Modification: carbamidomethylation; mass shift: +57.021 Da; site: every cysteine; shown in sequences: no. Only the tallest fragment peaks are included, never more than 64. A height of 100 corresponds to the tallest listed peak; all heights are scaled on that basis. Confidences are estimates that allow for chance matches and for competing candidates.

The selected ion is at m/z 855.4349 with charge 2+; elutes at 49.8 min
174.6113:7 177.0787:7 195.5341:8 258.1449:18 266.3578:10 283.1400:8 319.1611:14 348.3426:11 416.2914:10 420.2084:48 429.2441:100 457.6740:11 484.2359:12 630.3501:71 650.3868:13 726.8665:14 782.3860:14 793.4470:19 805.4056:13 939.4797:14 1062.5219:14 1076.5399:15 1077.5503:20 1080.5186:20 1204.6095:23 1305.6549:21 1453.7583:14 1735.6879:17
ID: TGVFTGAHATHPITGDK, confident
Modified residues: none; Formula: C75H116N22O24; Theoretical neutral mass: 1708.8533 Da; Error: +1.1 ppm; Share of listed intensity explained: 54%; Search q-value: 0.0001; Source protein: Leucine--tRNA ligase (leuS, Q6MQU3); Protein's organism: Bdellovibrio bacteriovorus; Precursor neutral mass: 1708.855 Da; Order not fixed by the main ion series: T1-V3, G6-A7, A9-H11, P12-I13, G15-D16
Matched peaks:
319.1611 → y3
420.2084 → y4
630.3501 → y6
939.4797 → y9
1076.5399 → y10
1204.6095 → y12
1305.6549 → y13
726.8665 → y14(2+)
258.1449 → b3
1080.5186 → b11
782.3860 → b16(2+)
1062.5219 → b11-H2O
1077.5503 → y10+i

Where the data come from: Experimental condition: organism: Bdellovibrio bacteriovorus; material: cells; extract: whole cell extract; method: Q Exactive, HCD, 120 min gradient. The digest was prepared with trypsin. Fragmented using HCD.